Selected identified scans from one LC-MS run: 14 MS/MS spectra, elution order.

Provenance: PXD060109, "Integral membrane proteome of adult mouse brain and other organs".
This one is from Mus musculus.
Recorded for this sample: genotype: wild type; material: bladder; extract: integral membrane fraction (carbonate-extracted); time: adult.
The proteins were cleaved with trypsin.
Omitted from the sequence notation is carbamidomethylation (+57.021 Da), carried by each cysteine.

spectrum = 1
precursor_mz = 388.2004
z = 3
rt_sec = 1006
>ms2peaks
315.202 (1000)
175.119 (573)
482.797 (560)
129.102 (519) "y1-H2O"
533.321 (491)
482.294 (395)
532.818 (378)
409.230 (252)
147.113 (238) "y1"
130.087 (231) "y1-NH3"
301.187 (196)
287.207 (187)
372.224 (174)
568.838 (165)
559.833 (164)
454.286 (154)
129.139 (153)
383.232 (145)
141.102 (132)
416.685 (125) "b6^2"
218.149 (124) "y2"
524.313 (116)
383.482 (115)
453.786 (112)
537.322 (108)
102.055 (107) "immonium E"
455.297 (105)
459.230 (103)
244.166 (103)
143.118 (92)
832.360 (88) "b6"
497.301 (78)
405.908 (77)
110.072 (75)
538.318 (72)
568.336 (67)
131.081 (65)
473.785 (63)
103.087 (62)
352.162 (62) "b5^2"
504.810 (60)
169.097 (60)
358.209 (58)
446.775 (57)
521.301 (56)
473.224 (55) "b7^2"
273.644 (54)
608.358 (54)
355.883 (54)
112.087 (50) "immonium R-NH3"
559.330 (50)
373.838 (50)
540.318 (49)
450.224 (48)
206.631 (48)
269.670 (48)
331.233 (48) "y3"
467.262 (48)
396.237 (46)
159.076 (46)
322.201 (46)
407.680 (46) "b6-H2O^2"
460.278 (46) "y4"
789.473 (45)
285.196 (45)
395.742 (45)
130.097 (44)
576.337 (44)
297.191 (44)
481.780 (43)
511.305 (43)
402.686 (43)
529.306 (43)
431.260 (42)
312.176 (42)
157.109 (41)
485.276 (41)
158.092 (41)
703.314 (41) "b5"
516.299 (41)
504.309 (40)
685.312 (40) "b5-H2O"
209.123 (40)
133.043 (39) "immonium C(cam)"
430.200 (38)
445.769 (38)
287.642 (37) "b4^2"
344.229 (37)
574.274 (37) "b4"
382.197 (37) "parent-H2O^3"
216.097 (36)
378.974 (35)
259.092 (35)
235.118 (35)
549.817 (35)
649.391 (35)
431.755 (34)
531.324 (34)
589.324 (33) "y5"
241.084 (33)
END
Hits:
* RKCEEELAK (prob. 90%)

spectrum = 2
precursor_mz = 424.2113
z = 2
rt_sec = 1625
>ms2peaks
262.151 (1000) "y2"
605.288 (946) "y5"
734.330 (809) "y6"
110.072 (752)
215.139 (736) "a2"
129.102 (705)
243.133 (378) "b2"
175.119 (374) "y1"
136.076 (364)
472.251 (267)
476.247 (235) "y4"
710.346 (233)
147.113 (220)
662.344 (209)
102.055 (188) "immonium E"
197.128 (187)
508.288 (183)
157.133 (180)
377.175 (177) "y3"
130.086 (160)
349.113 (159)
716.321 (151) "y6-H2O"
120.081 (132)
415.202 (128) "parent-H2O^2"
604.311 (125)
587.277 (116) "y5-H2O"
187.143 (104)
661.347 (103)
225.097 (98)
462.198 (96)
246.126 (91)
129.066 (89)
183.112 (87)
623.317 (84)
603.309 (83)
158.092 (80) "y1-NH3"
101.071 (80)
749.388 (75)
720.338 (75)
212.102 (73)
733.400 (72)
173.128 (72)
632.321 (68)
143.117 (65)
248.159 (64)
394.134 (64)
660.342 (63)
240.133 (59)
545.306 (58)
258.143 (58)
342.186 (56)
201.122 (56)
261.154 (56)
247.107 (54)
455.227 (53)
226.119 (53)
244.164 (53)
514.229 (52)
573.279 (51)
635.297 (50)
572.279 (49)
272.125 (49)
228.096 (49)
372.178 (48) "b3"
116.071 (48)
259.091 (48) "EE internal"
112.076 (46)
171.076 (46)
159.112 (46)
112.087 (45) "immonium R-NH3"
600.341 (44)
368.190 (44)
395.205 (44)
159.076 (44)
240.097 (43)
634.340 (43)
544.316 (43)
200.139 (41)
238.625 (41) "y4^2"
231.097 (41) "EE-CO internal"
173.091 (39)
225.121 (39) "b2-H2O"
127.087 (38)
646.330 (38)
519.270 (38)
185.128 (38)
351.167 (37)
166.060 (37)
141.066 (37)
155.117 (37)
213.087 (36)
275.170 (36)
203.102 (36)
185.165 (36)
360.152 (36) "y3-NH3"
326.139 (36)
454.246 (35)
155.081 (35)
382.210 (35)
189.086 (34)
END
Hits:
* IEEVDSR (prob. 99%)

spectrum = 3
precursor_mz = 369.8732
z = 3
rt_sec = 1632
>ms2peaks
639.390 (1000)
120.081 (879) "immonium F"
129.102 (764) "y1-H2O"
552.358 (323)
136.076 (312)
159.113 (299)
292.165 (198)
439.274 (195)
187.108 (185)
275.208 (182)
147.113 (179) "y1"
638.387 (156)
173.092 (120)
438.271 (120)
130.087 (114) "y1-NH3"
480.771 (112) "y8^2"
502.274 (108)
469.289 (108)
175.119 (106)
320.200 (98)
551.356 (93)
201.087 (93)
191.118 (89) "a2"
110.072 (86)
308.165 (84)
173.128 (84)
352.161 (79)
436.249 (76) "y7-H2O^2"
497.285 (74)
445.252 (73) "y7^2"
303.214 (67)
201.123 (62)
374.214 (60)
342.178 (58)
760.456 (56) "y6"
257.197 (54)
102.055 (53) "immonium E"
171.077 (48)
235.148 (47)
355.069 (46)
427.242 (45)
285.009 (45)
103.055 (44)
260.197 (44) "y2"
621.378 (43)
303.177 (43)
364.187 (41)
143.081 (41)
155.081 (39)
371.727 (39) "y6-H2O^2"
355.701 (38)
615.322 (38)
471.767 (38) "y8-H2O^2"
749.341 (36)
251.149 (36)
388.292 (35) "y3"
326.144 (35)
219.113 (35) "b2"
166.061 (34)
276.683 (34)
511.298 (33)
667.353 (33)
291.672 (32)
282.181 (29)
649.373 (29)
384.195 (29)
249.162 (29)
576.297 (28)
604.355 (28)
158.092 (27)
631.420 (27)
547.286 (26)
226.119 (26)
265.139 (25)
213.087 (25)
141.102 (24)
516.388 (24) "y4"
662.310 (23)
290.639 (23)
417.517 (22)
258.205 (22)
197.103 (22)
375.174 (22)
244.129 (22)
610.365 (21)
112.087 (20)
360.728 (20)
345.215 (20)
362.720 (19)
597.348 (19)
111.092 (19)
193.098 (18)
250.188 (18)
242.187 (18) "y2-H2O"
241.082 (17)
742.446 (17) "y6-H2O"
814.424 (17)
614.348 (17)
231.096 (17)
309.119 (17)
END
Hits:
* FAEEDKKLK (prob. 99%)

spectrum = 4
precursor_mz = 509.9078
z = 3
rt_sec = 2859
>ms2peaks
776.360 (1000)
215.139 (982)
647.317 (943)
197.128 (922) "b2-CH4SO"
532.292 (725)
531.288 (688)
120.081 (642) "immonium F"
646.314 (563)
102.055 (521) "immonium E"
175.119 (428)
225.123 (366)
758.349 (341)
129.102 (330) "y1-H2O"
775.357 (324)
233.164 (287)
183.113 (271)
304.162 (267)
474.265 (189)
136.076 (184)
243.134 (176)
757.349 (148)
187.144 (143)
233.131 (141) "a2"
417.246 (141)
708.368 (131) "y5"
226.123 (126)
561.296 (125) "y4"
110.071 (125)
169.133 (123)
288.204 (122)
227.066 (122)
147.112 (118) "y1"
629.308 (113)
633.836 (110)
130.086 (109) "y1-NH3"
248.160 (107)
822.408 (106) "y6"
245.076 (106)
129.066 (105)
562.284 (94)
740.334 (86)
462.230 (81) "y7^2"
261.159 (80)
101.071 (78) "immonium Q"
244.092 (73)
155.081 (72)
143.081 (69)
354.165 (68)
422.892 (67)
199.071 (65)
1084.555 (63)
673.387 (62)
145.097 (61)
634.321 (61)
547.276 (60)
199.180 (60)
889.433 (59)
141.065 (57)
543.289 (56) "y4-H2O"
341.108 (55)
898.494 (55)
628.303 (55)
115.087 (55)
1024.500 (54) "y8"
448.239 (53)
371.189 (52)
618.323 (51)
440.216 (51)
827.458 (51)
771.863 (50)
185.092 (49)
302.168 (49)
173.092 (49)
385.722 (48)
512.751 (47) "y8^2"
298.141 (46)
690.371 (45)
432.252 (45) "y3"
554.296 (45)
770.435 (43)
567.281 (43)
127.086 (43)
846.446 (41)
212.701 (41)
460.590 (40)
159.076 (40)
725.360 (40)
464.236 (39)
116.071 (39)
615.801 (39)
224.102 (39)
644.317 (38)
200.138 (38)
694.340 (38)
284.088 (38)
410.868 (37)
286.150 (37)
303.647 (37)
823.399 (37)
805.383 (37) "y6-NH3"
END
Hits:
* M[Oxidation]LDQTTNFEERK (prob. 90%)
Probably mixed in: ELEDGGLER (2+), giving y1 175.119, b2 243.134, y2 304.162, y3 417.246, y4 474.265, y5 531.288, y6 646.314, y7 775.357

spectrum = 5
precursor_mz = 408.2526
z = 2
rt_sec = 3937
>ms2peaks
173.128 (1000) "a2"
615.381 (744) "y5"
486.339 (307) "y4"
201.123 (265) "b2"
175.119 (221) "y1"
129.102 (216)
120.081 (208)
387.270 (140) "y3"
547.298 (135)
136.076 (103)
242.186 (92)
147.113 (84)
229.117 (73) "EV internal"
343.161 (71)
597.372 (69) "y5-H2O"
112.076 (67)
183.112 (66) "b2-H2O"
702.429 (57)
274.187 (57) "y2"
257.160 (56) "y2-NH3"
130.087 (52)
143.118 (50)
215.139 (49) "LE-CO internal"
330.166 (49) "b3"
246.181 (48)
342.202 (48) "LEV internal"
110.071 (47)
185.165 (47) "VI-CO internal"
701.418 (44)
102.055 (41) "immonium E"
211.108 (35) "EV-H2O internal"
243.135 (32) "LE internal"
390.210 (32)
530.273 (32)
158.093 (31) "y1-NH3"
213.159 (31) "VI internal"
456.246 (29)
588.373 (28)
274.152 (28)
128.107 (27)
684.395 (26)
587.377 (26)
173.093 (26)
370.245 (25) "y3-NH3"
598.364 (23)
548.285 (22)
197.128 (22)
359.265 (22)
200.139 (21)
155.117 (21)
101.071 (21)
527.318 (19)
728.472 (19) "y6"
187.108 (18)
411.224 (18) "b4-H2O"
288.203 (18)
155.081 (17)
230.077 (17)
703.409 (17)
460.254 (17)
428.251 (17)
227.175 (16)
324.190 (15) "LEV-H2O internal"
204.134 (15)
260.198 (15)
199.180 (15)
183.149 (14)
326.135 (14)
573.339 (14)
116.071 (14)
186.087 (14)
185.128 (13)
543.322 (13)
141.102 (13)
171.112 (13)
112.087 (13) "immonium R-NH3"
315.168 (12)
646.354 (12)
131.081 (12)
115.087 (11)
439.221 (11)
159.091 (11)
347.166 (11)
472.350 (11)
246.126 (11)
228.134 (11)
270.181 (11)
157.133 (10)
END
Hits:
* SLEVIVR (prob. 99%)

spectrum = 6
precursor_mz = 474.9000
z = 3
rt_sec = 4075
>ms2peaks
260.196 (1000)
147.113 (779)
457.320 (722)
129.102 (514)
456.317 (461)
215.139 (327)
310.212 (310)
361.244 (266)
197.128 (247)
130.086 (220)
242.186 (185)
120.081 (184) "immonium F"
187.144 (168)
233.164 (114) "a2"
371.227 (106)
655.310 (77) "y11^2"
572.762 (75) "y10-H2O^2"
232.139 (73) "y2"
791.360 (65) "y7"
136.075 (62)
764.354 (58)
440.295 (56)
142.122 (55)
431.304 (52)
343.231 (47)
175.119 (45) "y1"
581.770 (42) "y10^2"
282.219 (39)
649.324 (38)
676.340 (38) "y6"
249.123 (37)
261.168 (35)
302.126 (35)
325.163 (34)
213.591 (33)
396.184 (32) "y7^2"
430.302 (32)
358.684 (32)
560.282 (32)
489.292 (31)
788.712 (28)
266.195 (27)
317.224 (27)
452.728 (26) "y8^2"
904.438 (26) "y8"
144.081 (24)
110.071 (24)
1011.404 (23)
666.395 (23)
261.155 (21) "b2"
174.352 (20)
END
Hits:
* LFEELDSNKDGR (prob. 90%)

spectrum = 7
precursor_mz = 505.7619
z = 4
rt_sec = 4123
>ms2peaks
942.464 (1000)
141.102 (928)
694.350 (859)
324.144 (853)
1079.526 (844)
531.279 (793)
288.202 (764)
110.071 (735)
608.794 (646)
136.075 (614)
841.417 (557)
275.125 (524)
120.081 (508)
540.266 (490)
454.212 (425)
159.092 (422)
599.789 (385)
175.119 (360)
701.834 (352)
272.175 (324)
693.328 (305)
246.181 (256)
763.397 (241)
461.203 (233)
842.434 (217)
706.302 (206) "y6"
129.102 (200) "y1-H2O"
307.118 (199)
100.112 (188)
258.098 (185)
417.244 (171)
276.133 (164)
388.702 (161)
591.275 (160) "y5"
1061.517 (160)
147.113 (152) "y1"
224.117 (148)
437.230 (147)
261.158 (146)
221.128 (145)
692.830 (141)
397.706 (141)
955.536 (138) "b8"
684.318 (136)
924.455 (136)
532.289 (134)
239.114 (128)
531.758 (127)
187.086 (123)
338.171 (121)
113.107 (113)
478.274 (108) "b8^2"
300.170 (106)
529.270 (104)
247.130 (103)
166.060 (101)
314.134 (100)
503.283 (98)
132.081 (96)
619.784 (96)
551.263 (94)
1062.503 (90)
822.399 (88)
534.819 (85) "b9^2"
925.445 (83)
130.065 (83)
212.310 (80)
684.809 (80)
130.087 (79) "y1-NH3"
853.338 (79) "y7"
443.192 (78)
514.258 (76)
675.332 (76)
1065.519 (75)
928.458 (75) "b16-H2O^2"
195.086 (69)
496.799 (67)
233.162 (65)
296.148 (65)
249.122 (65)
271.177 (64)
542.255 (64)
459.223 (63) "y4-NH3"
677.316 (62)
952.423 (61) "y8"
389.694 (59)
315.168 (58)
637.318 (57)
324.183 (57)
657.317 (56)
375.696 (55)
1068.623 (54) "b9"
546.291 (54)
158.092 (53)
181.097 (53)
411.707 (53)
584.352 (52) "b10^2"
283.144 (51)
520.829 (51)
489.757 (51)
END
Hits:
* IKKLEDDILVM[Oxidation]DDQNSK (prob. 90%)

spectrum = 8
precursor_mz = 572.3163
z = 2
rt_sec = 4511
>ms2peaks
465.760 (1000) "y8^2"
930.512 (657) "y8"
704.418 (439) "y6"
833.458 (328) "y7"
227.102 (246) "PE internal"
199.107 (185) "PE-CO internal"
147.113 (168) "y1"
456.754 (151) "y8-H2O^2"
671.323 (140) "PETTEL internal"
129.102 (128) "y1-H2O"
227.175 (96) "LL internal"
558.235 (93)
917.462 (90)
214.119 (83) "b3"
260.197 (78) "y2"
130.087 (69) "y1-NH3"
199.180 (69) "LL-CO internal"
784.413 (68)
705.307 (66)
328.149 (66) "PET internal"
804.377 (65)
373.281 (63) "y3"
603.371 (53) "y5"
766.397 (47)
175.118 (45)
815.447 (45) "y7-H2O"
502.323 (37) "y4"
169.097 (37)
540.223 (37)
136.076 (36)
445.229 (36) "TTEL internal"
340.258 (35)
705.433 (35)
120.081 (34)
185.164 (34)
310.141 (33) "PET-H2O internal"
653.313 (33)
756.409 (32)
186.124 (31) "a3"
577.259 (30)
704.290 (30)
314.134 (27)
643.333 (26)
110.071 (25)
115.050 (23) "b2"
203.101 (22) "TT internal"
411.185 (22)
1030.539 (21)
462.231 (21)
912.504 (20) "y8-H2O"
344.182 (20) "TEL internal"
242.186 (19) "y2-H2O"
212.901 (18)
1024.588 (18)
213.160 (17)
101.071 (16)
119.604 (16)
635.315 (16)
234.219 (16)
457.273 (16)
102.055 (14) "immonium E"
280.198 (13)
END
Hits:
* GGVPETTELLK (prob. 99%)

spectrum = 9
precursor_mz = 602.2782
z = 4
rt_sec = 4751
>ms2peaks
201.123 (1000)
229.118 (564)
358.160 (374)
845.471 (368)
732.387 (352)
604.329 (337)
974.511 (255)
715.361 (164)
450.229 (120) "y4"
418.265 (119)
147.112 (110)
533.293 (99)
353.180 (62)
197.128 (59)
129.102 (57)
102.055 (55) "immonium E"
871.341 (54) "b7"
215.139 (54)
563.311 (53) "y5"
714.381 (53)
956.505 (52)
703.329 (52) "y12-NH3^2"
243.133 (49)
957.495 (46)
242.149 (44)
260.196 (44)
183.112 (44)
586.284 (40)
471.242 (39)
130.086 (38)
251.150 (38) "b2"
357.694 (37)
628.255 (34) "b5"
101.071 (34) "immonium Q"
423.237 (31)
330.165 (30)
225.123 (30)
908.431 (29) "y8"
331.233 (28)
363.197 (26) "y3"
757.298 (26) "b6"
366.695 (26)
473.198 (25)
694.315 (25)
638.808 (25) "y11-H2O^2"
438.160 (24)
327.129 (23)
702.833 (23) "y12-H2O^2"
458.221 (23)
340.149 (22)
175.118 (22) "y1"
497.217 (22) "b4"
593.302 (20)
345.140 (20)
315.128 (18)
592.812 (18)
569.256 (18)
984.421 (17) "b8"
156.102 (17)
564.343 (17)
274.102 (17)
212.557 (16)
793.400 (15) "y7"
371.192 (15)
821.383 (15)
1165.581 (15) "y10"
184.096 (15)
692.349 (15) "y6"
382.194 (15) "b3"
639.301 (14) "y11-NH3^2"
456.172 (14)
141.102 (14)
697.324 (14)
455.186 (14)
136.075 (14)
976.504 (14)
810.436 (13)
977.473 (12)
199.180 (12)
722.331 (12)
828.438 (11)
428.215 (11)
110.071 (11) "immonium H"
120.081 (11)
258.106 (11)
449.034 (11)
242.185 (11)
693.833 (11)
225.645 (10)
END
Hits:
* LHMDMENLQEEKDTEISSTR (prob. 90%)
Probably mixed in: DLELQADSAIK (2+), giving y1 147.112, b2 229.118, y2 260.196, y3 331.233, b3 358.160, y4 418.265, b4 471.242, y5 533.293, y6 604.329, y7 732.387, y8 845.471, y9 974.511

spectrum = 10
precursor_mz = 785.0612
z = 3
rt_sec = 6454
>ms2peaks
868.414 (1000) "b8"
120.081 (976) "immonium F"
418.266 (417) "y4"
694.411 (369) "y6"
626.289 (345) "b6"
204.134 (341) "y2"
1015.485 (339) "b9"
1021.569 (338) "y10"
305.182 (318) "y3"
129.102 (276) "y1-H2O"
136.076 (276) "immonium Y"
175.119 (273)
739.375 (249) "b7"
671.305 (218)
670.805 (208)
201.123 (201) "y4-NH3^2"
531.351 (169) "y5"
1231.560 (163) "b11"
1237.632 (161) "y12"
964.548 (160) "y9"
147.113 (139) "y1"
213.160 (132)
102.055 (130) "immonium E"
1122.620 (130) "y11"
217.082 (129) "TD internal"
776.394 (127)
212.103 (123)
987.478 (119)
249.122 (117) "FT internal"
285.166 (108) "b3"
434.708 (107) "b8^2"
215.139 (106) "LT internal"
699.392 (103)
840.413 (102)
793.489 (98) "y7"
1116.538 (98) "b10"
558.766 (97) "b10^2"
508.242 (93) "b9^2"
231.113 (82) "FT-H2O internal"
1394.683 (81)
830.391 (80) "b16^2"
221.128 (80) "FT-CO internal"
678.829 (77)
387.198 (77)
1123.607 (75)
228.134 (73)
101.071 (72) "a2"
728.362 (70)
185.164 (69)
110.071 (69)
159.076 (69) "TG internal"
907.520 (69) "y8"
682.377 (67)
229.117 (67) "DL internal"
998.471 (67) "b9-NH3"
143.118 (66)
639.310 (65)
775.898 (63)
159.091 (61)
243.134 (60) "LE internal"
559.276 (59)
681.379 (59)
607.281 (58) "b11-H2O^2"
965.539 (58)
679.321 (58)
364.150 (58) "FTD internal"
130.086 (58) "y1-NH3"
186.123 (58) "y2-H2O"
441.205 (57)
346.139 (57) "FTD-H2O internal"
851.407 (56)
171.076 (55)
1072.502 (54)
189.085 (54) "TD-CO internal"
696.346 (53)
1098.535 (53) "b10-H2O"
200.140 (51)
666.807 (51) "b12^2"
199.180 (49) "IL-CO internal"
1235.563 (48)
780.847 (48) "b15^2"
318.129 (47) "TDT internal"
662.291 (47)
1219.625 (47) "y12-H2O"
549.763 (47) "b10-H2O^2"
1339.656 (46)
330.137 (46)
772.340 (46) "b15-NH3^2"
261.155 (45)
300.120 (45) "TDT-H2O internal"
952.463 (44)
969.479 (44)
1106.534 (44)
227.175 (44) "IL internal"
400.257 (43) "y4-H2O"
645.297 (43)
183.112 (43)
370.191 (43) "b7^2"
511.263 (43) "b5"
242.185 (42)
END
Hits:
* AGRPEDLEFTDTGGNVYILTGK (prob. 99%)

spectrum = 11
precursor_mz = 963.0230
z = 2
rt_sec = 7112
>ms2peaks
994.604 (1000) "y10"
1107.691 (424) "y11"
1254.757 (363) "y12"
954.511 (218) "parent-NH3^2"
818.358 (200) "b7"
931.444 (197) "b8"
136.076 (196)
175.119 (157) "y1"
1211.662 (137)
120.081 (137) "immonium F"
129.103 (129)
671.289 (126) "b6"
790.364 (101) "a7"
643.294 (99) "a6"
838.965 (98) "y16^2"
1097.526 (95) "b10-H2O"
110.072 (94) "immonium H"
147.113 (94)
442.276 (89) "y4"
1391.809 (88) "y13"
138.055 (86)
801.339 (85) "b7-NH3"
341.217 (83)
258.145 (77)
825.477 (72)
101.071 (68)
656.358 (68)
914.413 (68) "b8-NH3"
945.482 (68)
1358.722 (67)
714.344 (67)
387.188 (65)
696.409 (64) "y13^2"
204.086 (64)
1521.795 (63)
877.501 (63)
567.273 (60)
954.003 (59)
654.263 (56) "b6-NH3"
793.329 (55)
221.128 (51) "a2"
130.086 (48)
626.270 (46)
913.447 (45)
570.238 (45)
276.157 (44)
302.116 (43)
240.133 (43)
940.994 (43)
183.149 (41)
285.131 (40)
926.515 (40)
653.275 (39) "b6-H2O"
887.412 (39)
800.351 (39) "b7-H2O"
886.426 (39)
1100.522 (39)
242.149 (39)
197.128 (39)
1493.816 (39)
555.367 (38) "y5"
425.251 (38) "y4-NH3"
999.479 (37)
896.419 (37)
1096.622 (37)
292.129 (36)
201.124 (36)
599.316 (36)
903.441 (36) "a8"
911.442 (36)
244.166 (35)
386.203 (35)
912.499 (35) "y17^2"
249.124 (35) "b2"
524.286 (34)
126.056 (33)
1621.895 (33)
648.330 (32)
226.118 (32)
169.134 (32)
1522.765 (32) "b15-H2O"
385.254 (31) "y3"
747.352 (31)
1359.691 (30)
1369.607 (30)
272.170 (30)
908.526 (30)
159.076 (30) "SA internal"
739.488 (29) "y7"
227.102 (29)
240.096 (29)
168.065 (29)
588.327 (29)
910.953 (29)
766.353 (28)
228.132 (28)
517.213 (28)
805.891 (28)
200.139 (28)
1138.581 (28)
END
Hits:
* TFGNNHFLPSAALIGPLR (prob. 99%)

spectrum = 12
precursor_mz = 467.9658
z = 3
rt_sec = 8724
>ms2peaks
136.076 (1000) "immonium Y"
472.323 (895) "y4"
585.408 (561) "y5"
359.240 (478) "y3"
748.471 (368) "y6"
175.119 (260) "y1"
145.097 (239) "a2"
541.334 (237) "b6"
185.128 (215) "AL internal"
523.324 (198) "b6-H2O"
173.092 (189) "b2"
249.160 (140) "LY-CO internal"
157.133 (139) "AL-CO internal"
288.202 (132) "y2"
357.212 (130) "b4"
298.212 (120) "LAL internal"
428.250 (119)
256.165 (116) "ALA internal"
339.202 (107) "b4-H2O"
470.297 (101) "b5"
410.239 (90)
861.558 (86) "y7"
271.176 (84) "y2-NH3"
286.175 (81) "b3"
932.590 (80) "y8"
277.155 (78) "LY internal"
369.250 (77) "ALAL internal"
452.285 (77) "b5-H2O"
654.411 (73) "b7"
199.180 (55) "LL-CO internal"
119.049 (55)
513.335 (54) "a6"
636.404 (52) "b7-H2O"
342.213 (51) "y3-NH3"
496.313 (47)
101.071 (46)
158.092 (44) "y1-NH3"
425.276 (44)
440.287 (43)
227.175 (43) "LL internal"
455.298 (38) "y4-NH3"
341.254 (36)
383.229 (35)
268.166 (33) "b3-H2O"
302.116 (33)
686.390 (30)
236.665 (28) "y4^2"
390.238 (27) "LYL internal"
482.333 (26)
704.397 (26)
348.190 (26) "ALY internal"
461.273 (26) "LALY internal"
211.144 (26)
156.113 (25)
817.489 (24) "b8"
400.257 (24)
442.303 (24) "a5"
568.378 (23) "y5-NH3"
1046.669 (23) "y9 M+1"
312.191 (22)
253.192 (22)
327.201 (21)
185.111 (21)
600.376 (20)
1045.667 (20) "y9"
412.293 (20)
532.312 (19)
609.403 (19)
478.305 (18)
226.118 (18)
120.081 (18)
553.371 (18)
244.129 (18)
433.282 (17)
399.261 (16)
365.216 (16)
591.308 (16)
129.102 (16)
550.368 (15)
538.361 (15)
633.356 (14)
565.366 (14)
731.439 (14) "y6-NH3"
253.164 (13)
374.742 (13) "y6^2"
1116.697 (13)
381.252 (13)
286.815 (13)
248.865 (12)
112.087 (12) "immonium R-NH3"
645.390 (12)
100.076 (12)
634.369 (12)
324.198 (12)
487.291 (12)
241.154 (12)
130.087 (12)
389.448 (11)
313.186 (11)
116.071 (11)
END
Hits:
* TALALALYLLALR (prob. 99%)

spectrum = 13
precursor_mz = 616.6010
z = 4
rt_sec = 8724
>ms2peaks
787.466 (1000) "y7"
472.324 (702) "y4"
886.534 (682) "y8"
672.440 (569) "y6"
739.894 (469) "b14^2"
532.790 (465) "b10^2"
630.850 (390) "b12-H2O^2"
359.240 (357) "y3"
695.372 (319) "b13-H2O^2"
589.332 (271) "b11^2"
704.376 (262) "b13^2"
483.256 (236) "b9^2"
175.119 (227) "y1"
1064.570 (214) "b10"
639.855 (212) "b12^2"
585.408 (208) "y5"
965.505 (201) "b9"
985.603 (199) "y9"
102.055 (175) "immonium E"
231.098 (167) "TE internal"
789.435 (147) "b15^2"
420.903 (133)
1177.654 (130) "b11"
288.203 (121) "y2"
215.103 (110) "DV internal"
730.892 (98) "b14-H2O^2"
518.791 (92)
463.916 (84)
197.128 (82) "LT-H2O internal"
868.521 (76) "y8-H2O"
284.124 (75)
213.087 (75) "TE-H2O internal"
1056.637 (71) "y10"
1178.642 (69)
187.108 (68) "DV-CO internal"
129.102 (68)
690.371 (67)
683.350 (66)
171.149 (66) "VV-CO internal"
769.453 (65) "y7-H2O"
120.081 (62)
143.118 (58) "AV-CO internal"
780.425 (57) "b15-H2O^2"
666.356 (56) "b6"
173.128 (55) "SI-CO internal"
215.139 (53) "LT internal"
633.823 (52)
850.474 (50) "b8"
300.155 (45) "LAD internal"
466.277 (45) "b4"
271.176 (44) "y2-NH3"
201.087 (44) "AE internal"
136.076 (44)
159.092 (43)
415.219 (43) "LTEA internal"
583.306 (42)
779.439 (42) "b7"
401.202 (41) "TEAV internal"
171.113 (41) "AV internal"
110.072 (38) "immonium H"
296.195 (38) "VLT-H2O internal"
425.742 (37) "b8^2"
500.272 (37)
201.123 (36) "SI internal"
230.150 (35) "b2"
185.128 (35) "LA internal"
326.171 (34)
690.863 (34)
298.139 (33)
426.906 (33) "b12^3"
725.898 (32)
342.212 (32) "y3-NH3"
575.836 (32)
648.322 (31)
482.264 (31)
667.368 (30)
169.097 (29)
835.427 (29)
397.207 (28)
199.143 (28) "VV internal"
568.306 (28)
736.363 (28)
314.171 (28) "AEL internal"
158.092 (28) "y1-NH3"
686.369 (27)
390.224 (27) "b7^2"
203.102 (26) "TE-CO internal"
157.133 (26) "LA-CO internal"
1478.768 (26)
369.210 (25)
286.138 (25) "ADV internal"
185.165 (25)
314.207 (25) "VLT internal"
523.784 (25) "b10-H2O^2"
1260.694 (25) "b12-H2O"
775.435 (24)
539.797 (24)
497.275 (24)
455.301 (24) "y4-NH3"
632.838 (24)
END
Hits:
* TKVHAELADVLTEAVVDSILAIR (prob. 99%)

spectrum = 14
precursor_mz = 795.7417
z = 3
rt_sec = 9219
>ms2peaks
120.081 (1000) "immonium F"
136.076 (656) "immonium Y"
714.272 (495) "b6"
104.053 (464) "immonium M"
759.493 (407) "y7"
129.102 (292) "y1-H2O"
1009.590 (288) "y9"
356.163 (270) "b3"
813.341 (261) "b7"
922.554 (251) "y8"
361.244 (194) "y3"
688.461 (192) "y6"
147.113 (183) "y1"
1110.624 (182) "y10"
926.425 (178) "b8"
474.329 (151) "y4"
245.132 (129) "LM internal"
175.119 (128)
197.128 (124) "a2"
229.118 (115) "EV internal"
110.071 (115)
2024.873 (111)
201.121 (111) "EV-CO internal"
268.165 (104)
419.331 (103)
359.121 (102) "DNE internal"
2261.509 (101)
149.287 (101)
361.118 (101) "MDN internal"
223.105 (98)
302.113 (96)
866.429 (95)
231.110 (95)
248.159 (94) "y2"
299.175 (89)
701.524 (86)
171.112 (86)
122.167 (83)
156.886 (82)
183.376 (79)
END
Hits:
* [Gln->pyro-Glu]-QLMDNEVLMAFTSYATIILTK (prob. 99%)